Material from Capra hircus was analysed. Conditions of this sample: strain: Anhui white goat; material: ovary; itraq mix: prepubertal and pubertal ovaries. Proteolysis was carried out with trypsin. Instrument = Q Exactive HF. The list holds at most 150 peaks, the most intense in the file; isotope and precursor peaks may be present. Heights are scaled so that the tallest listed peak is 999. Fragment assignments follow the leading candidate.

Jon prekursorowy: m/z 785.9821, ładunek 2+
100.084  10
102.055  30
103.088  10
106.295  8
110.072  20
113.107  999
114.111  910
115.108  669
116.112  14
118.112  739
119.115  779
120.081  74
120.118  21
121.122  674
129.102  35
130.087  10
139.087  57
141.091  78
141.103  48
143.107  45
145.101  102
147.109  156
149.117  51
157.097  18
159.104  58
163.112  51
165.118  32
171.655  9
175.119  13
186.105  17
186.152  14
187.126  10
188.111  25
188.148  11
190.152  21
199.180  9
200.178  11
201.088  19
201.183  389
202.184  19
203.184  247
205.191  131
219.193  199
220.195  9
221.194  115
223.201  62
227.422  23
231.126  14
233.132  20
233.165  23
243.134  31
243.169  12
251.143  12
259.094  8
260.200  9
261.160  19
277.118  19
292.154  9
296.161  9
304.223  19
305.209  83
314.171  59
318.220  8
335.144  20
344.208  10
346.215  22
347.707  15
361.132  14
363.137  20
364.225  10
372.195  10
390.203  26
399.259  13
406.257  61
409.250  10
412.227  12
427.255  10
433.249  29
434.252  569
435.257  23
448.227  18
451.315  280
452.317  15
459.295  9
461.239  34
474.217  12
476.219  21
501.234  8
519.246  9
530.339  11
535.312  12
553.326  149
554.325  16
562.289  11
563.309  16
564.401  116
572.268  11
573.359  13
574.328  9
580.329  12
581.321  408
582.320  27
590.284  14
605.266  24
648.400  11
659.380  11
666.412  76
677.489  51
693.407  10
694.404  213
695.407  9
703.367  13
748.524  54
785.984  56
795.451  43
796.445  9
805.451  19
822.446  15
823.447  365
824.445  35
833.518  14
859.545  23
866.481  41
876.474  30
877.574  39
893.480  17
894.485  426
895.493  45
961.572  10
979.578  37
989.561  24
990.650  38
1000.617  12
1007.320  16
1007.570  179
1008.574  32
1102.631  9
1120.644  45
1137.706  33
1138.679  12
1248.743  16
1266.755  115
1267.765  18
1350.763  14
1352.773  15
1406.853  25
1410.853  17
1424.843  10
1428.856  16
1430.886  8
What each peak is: y1 = 451.315, y2 = 564.401, y3 = 677.489, y4 = 748.524, y5 = 877.574, y6 = 990.650, y7 = 1137.706, b1 = 434.252, b2 = 581.321, b3 = 694.404, b4 = 823.447, b5 = 894.485, b6 = 1007.570, b7 = 1120.644, y5-18 = 859.545, b2-18 = 563.309, b4-18 = 805.451, b5-18 = 876.474, b6-18 = 989.561, b7-18 = 1102.631, a1 = 406.257, a2 = 553.326, a3 = 666.412, a4 = 795.451, a6 = 979.578, parent^2+ = 785.984, internal EA = 201.088, internal FI-28 = 233.165, internal IE = 243.134, internal FI = 261.160, internal IEA-18 = 296.161, internal IEA = 314.171, internal FIE = 390.203, internal IEAL = 427.255, internal FIEA = 461.239, imm(E) = 102.055, cleaved tag = 305.209, tag reporter = 113.107, tag reporter = 114.111, tag reporter = 115.108, tag reporter = 116.112, tag reporter = 118.112, tag reporter = 119.115, tag reporter = 120.118, tag reporter = 121.122, b1 13C = 435.257, y1 13C = 452.317, a2 13C = 554.325, b2 13C = 582.320, b3 13C = 695.407, b4 13C = 824.445, b5 13C = 895.493, b6 13C = 1008.574
Ranking:
#1 [+304.2054]-EFIEALLK[+304.2054] - 99%
Formula: C60[13C]14H123N15[15N]2O19
Matched intensity: 73%
Backbone bonds with an ion: 7 of 7
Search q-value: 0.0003
Measured neutral mass: 1569.950 Da